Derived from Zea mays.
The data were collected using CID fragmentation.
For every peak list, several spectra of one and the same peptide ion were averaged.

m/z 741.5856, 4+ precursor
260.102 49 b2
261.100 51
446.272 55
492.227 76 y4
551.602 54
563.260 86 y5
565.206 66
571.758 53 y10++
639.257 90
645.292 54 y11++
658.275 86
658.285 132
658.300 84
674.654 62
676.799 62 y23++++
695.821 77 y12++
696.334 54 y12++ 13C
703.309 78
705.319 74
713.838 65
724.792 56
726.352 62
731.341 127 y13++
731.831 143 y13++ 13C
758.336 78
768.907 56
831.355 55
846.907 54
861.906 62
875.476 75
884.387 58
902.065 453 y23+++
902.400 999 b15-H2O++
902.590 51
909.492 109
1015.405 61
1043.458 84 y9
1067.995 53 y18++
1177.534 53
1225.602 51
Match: MQPGYDHSYYFIATFVDDHIAHHAQ
Estimated confidence: 0.90
Modified residues: none; Share of listed intensity explained: 57%; Bond coverage: 9 of 24